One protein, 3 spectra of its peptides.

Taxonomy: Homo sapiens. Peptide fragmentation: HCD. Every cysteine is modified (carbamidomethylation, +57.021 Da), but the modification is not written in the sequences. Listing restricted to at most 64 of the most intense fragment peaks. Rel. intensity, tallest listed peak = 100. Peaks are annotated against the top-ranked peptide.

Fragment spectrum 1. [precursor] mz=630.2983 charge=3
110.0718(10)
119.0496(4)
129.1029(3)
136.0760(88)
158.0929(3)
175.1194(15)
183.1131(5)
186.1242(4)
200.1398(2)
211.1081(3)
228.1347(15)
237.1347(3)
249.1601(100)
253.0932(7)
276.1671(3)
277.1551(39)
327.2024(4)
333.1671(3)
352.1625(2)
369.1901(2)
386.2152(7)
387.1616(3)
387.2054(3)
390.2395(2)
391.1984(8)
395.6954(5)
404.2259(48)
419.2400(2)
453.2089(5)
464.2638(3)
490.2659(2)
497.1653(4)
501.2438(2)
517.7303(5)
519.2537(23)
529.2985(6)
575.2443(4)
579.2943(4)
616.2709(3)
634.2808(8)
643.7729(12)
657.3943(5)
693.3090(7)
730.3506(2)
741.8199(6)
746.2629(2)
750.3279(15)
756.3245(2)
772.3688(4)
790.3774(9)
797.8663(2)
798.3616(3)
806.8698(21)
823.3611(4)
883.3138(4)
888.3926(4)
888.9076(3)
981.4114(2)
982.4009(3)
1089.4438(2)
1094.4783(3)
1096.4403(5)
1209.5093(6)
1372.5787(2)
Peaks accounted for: y1 = 175.1194 | y2 = 276.1671 | y3 = 404.2259 | y4 = 519.2537 | y5 = 634.2808 | y6 = 790.3774 | y6^2+ = 395.6954 | y7^2+ = 453.2089 | y8^2+ = 517.7303 | y9^2+ = 575.2443 | y10^2+ = 643.7729 | y11^2+ = 693.3090 | y12^2+ = 750.3279 | y13^2+ = 806.8698 | b2 = 277.1551 | b3 = 390.2395 | y1-NH3 = 158.0929 | y3-H2O = 386.2152 | y4-H2O = 501.2438 | y5-H2O = 616.2709 | y6-H2O = 772.3688 | y12-NH3^2+ = 741.8199 | y13-H2O^2+ = 797.8663 | b13-H2O^2+ = 798.3616 | a2 = 249.1601 | int LN-CO = 200.1398 | int LN = 228.1347 | int VH = 237.1347 | int HD = 253.0932 | int LNV = 327.2024 | int VHD = 352.1625 | int DRD = 387.1616 | int YLN = 391.1984 | int LNVH = 464.2638 | int YLNV = 490.2659 | int HDED = 497.1653 | imm. H = 110.0718 | imm. Y = 136.0760
Possible peptides:
- LYLNVHDEDRDDQTR: very high, 99%

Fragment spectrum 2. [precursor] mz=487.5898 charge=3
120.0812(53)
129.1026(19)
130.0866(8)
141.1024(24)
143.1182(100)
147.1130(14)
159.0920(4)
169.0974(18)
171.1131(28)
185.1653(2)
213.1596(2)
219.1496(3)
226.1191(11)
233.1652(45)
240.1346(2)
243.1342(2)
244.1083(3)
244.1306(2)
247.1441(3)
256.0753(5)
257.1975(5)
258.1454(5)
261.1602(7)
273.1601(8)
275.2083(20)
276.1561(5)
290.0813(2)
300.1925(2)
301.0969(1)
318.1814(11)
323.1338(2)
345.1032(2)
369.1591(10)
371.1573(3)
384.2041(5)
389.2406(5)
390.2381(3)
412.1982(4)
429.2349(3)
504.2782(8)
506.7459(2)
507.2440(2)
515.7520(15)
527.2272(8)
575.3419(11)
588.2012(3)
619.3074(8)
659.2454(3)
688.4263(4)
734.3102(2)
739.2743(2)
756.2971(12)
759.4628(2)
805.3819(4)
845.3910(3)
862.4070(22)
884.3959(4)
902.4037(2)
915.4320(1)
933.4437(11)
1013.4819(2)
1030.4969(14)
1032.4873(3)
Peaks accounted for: y1 = 147.1130 | y2 = 275.2083 | y3 = 390.2381 | y4 = 504.2782 | y5 = 619.3074 | y6 = 805.3819 | y7 = 862.4070 | y8 = 933.4437 | y9 = 1030.4969 | y9^2+ = 515.7520 | b2 = 171.1131 | b3 = 318.1814 | y1-H2O = 129.1026 | y1-NH3 = 130.0866 | y2-H2O = 257.1975 | y4-NH3^2+ = 244.1306 | y8-H2O = 915.4320 | y9-H2O^2+ = 506.7459 | y9-NH3^2+ = 507.2440 | a2 = 143.1182 | int PA-CO = 141.1024 | int PA = 169.0974 | int VF-CO = 219.1496 | int PAG = 226.1191 | int FI-CO = 233.1652 | int GW = 244.1083 | int VF = 247.1441 | int FI = 261.1602 | int DND = 345.1032 | int PAGW = 412.1982 | int PAGWD = 527.2272 | imm. F = 120.0812 | imm. W = 159.0920
Possible peptides:
- AVFIPAGWDNDKK: very high, 99%

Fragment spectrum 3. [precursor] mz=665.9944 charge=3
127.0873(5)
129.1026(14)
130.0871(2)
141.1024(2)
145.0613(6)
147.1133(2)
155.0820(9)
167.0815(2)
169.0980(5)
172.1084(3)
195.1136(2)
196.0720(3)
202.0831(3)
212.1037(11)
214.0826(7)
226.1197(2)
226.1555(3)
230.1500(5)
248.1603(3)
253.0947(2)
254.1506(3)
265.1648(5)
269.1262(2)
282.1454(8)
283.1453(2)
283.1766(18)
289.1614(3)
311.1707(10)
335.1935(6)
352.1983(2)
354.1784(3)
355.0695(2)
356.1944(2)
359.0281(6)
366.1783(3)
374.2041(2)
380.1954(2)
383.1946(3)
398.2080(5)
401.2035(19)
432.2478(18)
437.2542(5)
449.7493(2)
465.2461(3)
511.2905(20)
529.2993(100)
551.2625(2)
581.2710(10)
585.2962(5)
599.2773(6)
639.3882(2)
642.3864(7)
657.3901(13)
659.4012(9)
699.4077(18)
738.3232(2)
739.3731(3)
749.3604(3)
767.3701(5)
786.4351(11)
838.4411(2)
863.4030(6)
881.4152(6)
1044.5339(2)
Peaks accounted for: y1 = 147.1133 | y2 = 248.1603 | y3 = 335.1935 | y4 = 432.2478 | y5 = 529.2993 | y6 = 642.3864 | y7 = 699.4077 | y8 = 786.4351 | y12 = 1044.5339 | b2 = 155.0820 | b3 = 212.1037 | b4 = 311.1707 | b5 = 398.2080 | b8 = 599.2773 | b10 = 767.3701 | b12 = 881.4152 | y1-H2O = 129.1026 | y1-NH3 = 130.0871 | y2-H2O = 230.1500 | y5-H2O = 511.2905 | b5-H2O = 380.1954 | b8-H2O = 581.2710 | b10-H2O = 749.3604 | b12-H2O = 863.4030 | a2 = 127.0873 | a4 = 283.1766 | a10 = 739.3731 | int PA-CO = 141.1024 | int SG = 145.0613 | int PA = 169.0980 | int PP = 195.1136 | int SGG = 202.0831 | int PAG = 226.1197 | int PGV = 254.1506 | int PPS = 282.1454 | int PAGGA = 354.1784 | int PPST = 383.1946
Possible peptides:
- GPGVSGGSPAGGAGGGSSGLPPSTK: very high, 99%

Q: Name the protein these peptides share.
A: Cytoplasmic dynein 1 light intermediate chain 1 (DYNC1LI1, Q9Y6G9).

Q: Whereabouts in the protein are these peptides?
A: LYLNVHDEDRDDQTR (102-116), AVFIPAGWDNDKK (320-332), GPGVSGGSPAGGAGGGSSGLPPSTK (461-485).

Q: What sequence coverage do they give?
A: Of the 523 residues in the protein, the peptides cover 53, or 10%.